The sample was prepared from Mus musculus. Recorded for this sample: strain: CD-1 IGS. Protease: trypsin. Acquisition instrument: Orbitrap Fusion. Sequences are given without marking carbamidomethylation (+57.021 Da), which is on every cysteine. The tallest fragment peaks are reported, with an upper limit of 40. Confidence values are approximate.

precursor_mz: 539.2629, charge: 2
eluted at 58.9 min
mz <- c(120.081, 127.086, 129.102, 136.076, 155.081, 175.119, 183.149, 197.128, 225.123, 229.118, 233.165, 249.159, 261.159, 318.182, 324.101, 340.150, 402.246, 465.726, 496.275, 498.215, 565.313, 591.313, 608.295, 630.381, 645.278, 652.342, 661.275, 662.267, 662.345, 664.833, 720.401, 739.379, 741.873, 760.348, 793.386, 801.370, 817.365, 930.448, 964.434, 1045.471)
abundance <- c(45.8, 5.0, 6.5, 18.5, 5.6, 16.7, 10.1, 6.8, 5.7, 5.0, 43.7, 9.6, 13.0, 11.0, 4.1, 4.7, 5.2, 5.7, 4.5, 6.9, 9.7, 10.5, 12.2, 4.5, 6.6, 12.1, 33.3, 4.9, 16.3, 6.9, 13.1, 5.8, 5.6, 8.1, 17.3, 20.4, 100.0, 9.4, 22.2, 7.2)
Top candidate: LFGVYCYR
Probability: 99%
Other contenders: none
Modified residues: only the fixed ones
Calculated monoisotopic mass: 1076.5113 Da
Mass error: -0.1 ppm
Backbone bonds with an ion: 6 of 7
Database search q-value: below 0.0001
Source protein: Hyaluronan and proteoglycan link protein 4 (Hapln4, Q80WM4)
Location: 356-363
Residues whose order the peaks leave open: C6-Y7
Annotation: 175.119 -> y1, 498.215 -> y3, 661.275 -> y4, 760.348 -> y5, 817.365 -> y6, 964.434 -> y7, 261.159 -> b2, 318.182 -> b3, 233.165 -> a2, 324.101 -> YC internal, 120.081 -> imm F, 136.076 -> imm Y